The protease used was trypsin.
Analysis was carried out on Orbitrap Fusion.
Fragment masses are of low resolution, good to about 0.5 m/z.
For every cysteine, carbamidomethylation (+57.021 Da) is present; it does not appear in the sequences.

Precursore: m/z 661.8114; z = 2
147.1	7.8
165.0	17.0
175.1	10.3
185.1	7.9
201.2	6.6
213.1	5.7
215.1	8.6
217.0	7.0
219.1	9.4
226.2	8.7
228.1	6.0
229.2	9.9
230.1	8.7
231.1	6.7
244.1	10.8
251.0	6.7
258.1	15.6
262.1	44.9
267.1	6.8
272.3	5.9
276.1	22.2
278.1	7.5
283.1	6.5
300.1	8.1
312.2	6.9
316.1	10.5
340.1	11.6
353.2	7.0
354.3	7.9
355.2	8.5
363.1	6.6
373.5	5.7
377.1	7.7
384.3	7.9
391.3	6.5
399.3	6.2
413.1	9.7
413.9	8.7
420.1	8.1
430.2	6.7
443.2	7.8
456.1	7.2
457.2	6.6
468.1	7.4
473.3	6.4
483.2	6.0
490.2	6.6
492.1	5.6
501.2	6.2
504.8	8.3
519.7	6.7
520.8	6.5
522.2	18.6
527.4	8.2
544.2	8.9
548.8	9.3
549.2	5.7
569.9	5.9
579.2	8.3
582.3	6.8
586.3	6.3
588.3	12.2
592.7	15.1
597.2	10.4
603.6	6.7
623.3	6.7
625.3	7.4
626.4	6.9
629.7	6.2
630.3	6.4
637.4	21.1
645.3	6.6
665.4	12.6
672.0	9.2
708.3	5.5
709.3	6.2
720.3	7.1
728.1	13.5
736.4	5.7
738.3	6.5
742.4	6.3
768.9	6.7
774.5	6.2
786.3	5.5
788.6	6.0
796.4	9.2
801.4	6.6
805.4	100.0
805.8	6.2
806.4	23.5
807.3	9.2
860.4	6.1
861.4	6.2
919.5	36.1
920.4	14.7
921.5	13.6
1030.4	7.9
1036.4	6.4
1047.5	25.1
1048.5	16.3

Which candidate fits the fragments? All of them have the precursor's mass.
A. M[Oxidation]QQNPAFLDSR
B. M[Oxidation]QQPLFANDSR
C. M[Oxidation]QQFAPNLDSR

The peptide is M[Oxidation]QQNPAFLDSR (A).

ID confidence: confident
Interpreted peaks: 175.1 is y(1); 244.1 is y(2)-H2O; 258.1 is b(2)-H2O; 262.1 is y(2); 276.1 is b(2); 377.1 is y(3); 473.3 is y(4)-NH3; 501.2 is b(4)-NH3; 588.3 is y(10)++; 597.2 is b(5)-H2O; 637.4 is y(5); 708.3 is y(6); 805.4 is y(7); 919.5 is y(8); 920.4 is y(8) isotope; 1047.5 is y(9); 1048.5 is y(9) isotope